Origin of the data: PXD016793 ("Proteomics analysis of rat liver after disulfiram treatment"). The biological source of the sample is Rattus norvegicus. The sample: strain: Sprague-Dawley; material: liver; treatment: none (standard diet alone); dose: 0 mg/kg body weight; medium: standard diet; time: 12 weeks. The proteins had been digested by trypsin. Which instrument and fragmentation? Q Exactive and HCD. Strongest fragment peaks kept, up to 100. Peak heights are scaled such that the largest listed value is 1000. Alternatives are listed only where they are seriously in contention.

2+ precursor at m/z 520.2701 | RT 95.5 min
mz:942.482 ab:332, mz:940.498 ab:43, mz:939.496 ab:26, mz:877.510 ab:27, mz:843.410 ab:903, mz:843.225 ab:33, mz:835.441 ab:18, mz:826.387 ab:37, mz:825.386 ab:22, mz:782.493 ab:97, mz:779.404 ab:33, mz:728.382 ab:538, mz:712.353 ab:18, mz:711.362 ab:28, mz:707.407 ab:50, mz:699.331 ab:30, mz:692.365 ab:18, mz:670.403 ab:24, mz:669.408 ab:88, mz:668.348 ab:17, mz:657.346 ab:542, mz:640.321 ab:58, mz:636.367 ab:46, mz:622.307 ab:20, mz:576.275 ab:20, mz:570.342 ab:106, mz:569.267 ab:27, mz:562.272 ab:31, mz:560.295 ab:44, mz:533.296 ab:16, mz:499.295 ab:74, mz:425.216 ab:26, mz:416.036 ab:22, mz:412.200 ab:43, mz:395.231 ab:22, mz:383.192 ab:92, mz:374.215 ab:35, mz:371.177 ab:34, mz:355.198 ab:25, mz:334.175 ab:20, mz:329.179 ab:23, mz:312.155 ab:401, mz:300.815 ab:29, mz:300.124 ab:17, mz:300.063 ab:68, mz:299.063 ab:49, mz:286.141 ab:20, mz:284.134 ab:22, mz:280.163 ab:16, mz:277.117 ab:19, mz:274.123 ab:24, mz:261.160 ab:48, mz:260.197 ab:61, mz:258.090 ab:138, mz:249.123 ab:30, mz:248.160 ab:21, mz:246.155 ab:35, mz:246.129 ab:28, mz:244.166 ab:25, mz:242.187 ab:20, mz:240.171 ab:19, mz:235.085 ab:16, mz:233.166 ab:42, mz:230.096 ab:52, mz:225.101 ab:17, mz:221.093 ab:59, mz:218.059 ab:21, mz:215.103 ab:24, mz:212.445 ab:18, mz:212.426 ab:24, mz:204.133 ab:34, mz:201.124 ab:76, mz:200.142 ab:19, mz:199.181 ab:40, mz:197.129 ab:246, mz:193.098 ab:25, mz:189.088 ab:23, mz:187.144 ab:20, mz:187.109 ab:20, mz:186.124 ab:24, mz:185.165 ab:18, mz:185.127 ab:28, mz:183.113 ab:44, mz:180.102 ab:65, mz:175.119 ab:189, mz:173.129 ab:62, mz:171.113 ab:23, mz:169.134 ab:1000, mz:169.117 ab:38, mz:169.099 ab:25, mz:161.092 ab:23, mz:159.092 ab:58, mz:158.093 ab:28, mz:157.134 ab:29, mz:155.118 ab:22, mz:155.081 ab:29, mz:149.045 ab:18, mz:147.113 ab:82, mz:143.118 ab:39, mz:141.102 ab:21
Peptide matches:
#1 PVDAPWQAR | 99%
Mods: none
Molecular formula: C47H70N14O13
Calculated monoisotopic mass: 1038.5247 Da
Mass error: +0.9 ppm
Matched intensity: 64%
Cleavages seen: 8 of 8
Source protein: Amine oxidase [flavin-containing] A (Maoa, P21396)
Location: 139-147
Observed mass: 1038.526 Da
Peptide ends: one end was not made by the enzyme
Order not fixed by the main ion series: none
What each peak is:
141.102	internal-AP-CO
158.093	y1-NH3
159.092	immonium W
169.099	internal-AP
169.134	a2
175.119	y1
187.109	internal-VD-CO
197.129	b2
215.103	internal-VD
246.155	y2
286.141	internal-VDA
312.155	b3
329.179	y5++
355.198	a4
374.215	y3
383.192	b4
412.200	internal-PWQ
560.295	y4
640.321	y5-NH3
657.346	y5
711.362	y6-NH3
728.382	y6
826.387	y7-NH3
843.410	y7
942.482	y8